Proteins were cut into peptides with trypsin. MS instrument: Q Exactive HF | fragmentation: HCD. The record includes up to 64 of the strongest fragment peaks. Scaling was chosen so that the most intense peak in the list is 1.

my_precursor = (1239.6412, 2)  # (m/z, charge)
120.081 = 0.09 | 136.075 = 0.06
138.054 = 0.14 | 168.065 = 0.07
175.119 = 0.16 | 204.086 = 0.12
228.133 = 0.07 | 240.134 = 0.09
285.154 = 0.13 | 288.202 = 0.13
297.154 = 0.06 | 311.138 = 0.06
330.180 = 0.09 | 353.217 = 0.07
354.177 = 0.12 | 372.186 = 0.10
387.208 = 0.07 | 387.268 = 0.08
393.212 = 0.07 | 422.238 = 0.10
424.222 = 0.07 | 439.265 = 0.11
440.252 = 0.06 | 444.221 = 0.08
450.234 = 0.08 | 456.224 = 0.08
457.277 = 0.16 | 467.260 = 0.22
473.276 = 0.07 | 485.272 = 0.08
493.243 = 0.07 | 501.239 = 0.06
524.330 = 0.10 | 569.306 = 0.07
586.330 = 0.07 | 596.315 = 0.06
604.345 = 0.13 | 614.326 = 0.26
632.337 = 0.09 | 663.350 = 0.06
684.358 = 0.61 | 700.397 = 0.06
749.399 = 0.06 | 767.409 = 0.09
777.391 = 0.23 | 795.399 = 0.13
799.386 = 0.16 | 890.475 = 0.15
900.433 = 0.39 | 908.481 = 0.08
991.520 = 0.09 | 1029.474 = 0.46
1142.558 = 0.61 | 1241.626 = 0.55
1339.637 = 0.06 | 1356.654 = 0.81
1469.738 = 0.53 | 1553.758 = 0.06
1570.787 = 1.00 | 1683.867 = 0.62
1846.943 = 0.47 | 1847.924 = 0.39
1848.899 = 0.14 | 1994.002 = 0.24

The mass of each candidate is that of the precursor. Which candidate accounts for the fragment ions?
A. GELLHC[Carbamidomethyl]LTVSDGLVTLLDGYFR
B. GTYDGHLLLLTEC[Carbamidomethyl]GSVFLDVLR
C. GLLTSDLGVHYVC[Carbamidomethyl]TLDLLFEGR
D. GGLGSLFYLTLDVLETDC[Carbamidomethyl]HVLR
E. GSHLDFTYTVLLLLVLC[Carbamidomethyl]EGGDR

Selected: D, GGLGSLFYLTLDVLETDC[Carbamidomethyl]HVLR.

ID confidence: high
Peak annotations: 120.081: F immonium, 136.075: Y immonium, 175.119: y1+, 228.133: b3+, 285.154: b4+, 288.202: y2+, 311.138: internal FY, 354.177: b5-H2O+, 372.186: b5+, 387.268: y3+, 424.222: internal LFY, 457.277: a6+, 467.260: b6-H2O+, 485.272: b6+, 524.330: y4+, 604.345: a7+, 614.326: b7-H2O+, 632.337: b7+, 684.358: y5+, 767.409: a8+, 777.391: b8-H2O+, 795.399: b8+, 799.386: y6+, 890.475: b9-H2O+, 900.433: y7+, 908.481: b9+, 991.520: b10-H2O+, 1029.474: y8+, 1142.558: y9+, 1241.626: y10+, 1339.637: y11-NH3+, 1356.654: y11+, 1469.738: y12+, 1553.758: y13-NH3+, 1570.787: y13+, 1683.867: y14+, 1846.943: y15+, 1994.002: y16+